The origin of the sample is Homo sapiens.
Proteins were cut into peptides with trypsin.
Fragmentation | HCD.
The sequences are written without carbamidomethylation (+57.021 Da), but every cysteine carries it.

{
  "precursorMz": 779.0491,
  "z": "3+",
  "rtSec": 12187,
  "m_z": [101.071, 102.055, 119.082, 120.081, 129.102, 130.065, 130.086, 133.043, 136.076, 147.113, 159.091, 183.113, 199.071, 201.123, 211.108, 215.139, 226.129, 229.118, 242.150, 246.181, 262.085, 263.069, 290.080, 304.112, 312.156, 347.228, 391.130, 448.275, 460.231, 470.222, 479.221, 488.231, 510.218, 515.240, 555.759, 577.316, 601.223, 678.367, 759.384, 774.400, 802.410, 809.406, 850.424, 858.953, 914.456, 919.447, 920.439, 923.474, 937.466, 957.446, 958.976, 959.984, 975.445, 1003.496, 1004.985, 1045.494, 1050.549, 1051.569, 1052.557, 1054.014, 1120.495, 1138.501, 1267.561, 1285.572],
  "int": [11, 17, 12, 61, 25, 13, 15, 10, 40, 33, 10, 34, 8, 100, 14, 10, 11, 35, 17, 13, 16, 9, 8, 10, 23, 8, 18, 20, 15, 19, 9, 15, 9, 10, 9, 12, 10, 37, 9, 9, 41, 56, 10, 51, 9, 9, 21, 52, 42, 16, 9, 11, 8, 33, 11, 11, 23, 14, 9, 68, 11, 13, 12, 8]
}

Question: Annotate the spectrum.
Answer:
imm Q: 101.071
a1: 102.055
imm F: 120.081
y1-H2O: 129.102
y1-NH3: 130.086
imm C(cam): 133.043
imm Y: 136.076
y1: 147.113
a2: 201.123
b2-H2O: 211.108
b2: 229.118
LQ internal: 242.150
y2: 246.181
TC internal: 262.085
CE internal: 290.080
b3-H2O: 312.156
y3: 347.228
TCE internal: 391.130
y4: 448.275
y8-H2O++: 460.231
b8-H2O++: 479.221
b8++: 488.231
y5: 577.316
b5-H2O: 601.223
y6: 678.367
y13++: 802.410
y7: 809.406
y14++: 858.953
y8-H2O: 919.447
y8-NH3: 920.439
y15++: 923.474
y8: 937.466
b8-H2O: 957.446
y16++: 1003.496
y9: 1050.549
y17++: 1054.014

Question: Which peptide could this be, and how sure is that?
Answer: EVTCEISRYFLQMTETTVK, probability 99%

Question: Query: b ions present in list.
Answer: b2 and b8.

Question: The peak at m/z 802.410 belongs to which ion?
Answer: Ion: y13++. m/z: 802.410. Corresponds to the last 13 residues (SRYFLQMTETTVK), charge 2+.